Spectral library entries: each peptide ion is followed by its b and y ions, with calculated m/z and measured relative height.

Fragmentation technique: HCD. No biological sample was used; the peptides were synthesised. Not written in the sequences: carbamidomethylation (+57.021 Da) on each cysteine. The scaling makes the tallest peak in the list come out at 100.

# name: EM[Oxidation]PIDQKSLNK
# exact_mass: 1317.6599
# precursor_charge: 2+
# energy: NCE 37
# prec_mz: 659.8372
| Peak m/z | RelativeIntensity | Annotation |
| ----- | ----- | ----- |
| 147.113 | 39 | y(1) |
| 261.156 | 50 | y(2) |
| 277.085 | 59 | b(2) |
| 374.240 | 12 | y(3) |
| 461.272 | 69 | y(4) |
| 473.272 | 5 | y(8)²⁺ |
| 521.798 | 54 | y(9)²⁺ |
| 589.367 | 43 | y(5) |
| 717.425 | 28 | y(6) |
| 832.452 | 95 | y(7) |
| 945.536 | 23 | y(8) |
| 1042.589 | 100 | y(9) |
$$$$

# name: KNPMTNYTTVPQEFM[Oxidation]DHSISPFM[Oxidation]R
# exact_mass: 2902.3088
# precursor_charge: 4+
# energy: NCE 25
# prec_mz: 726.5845
| Peak m/z | RelativeIntensity | Annotation |
| ----- | ----- | ----- |
| 175.119 | 1 | y(1) |
| 343.668 | 1 | b(6)²⁺ |
| 425.200 | 4 | b(7)²⁺ |
| 427.215 | 1 | y(7)²⁺ |
| 471.238 | 1 | b(4) |
| 475.724 | 4 | b(8)²⁺ |
| 526.247 | 1 | b(9)²⁺ |
| 572.286 | 2 | b(5) |
| 575.782 | 1 | b(10)²⁺ |
| 585.261 | 54 | y(14)³⁺ |
| 618.283 | 2 | y(15)³⁺ |
| 653.308 | 4 | y(5) |
| 686.329 | 8 | b(6) |
| 700.310 | 3 | y(11)²⁺ |
| 764.832 | 3 | y(12)²⁺ |
| 766.392 | 1 | y(6) |
| 828.861 | 3 | y(13)²⁺ |
| 849.392 | 7 | b(7) |
| 861.395 | 2 | b(22)³⁺ |
| 877.387 | 100 | y(14)²⁺ |
| 926.921 | 4 | y(15)²⁺ |
| 950.440 | 2 | b(8) |
| 977.445 | 7 | y(16)²⁺ |
| 990.483 | 5 | y(8) |
| 1027.969 | 2 | y(17)²⁺ |
| 1051.488 | 11 | b(9) |
| 1150.556 | 9 | b(10) |
$$$$

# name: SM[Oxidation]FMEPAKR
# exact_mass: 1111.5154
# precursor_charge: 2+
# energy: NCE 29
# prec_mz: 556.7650
| Peak m/z | RelativeIntensity | Annotation |
| ----- | ----- | ----- |
| 175.119 | 20 | y(1) |
| 235.075 | 39 | b(2) |
| 303.214 | 3 | y(2) |
| 382.143 | 25 | b(3) |
| 439.731 | 23 | y(7)²⁺ |
| 471.304 | 49 | y(4) |
| 513.249 | 8 | y(8)²⁺ |
| 600.346 | 38 | y(5) |
| 731.387 | 45 | y(6) |
| 878.455 | 100 | y(7) |
$$$$

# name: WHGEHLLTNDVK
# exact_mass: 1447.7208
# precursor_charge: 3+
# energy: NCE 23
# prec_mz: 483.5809
| Peak m/z | RelativeIntensity | Annotation |
| ----- | ----- | ----- |
| 147.113 | 14 | y(1) |
| 246.181 | 69 | y(2) |
| 324.138 | 33 | b(5)²⁺ |
| 324.146 | 33 | b(2) |
| 345.195 | 1 | y(6)²⁺ |
| 361.208 | 1 | y(3) |
| 380.680 | 24 | b(6)²⁺ |
| 401.737 | 4 | y(7)²⁺ |
| 437.222 | 12 | b(7)²⁺ |
| 470.267 | 3 | y(8)²⁺ |
| 475.251 | 5 | y(4) |
| 487.746 | 4 | b(8)²⁺ |
| 510.210 | 1 | b(4) |
| 534.788 | 1 | y(9)²⁺ |
| 544.767 | 2 | b(9)²⁺ |
| 563.299 | 45 | y(10)²⁺ |
| 576.299 | 23 | y(5) |
| 602.281 | 100 | b(10)²⁺ |
| 631.828 | 37 | y(11)²⁺ |
| 647.268 | 18 | b(5) |
| 651.815 | 7 | b(11)²⁺ |
| 689.383 | 29 | y(6) |
| 760.353 | 5 | b(6) |
| 802.467 | 6 | y(7) |
| 873.437 | 3 | b(7) |
| 1203.554 | 1 | b(10) |
$$$$

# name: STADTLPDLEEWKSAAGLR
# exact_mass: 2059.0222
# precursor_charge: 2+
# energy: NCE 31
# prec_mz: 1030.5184
| Peak m/z | RelativeIntensity | Annotation |
| ----- | ----- | ----- |
| 175.119 | 4 | y(1) |
| 189.087 | 6 | b(2) |
| 260.124 | 2 | b(3) |
| 288.203 | 1 | y(2) |
| 345.224 | 4 | y(3) |
| 375.151 | 11 | b(4) |
| 416.262 | 4 | y(4) |
| 476.199 | 18 | b(5) |
| 487.299 | 3 | y(5) |
| 573.799 | 1 | y(10)²⁺ |
| 574.331 | 13 | y(6) |
| 589.283 | 7 | b(6) |
| 630.341 | 5 | y(11)²⁺ |
| 687.854 | 1 | y(12)²⁺ |
| 702.426 | 8 | y(7) |
| 736.381 | 44 | y(13)²⁺ |
| 792.923 | 8 | y(14)²⁺ |
| 843.446 | 5 | y(15)²⁺ |
| 888.505 | 12 | y(8) |
| 900.960 | 2 | y(16)²⁺ |
| 936.479 | 3 | y(17)²⁺ |
| 1017.548 | 10 | y(9) |
| 1146.590 | 11 | y(10) |
| 1259.674 | 13 | y(11) |
| 1374.701 | 5 | y(12) |
| 1471.754 | 100 | y(13) |
| 1584.838 | 6 | y(14) |
| 1644.775 | 1 | b(15) |
| 1685.886 | 2 | y(15) |
| 1800.913 | 1 | y(16) |
$$$$